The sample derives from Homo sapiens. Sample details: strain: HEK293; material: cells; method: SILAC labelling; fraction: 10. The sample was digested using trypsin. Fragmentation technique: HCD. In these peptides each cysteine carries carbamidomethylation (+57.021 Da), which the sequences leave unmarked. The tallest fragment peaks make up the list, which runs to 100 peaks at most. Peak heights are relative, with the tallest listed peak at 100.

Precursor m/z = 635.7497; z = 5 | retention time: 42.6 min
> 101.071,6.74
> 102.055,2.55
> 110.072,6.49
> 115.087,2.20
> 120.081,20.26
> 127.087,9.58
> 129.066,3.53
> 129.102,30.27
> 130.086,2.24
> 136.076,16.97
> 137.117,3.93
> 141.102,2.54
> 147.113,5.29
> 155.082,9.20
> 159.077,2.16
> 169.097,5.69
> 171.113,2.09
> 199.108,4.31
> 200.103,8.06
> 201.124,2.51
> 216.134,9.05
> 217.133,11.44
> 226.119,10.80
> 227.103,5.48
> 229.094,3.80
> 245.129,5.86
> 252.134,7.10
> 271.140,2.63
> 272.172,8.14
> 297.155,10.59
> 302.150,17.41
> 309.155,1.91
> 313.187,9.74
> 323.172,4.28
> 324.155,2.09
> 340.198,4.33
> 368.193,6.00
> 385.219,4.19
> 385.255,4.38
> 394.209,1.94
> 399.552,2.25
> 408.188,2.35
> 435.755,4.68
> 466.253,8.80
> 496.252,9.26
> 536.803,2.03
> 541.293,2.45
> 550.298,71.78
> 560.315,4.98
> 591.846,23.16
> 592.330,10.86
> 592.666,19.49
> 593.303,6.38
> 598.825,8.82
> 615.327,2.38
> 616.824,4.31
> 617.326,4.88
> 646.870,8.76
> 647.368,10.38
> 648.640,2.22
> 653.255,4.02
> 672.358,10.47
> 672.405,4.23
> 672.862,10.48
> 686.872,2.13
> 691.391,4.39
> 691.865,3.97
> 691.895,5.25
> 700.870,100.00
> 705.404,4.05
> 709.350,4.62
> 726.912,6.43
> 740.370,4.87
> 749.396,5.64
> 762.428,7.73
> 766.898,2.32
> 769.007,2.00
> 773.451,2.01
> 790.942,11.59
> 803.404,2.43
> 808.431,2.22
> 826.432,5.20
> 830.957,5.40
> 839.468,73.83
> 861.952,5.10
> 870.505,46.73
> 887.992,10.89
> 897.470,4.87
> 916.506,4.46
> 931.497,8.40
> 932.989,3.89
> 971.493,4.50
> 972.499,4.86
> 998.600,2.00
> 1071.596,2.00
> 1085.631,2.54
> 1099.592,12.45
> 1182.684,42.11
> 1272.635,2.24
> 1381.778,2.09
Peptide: KPRPPEPEPAPFGPPGAAAQPSKPTSTVLPR (almost certain, 99%)
Formula: C144H228N40O41; Mass error: +4.3 ppm; Backbone bonds with an ion: 20 of 30; Neutral mass: 3173.712 Da
Fragment annotation: y2 (272.172) | y3 (385.255) | y6 (672.405) | y7 (773.451) | y8 (870.505) | y8 2+ (435.755) | y9 (998.600) | y10 (1085.631) | y11 (1182.684) | y11 2+ (591.846) | y13 (1381.778) | y13 2+ (691.391) | y14 2+ (726.912) | y15 2+ (762.428) | y16 2+ (790.942) | y17 2+ (839.468) | y18 2+ (887.992) | y18 3+ (592.330) | y19 2+ (916.506) | b6 (705.404) | b8 (931.497) | b8 2+ (466.253) | b10 (1099.592) | b10 2+ (550.298) | b11 2+ (598.825) | b11 3+ (399.552) | b12 2+ (672.358) | b13 2+ (700.870) | b14 2+ (749.396) | b16 2+ (826.432) | b17 2+ (861.952) | b18 2+ (897.470) | b19 2+ (932.989) | y12-H2O 2+ (646.870) | y12-NH3 2+ (647.368) | y17-NH3 2+ (830.957) | b10-H2O 2+ (541.293) | b13-H2O 2+ (691.865) | a10 (1071.596) | GP-CO internal (127.087) | GA internal (129.066) | PA-CO internal (141.102) | GP internal (155.082) | PA internal (169.097) | PT-CO internal (171.113) | PT internal (199.108) | AQ internal (200.103) | TV internal (201.124) | SK internal (216.134) | PF-CO internal (217.133) | QP internal (226.119) | PE internal (227.103) | PF internal (245.129) | GPP internal (252.134) | AAQ internal (271.140) | AQP internal (297.155) | PFG internal (302.150) | GPPG internal (309.155) | PSK internal (313.187) | PPGA internal (323.172) | PPE internal (324.155) | AAQP internal (368.193) | PPGAA internal (394.209) | PFGPP internal (496.252) | imm. Q (101.071) | imm. E (102.055) | imm. F (120.081) | y18 3+ isotope (592.666) | b12 2+ isotope (672.862) | y13 2+ isotope (691.895)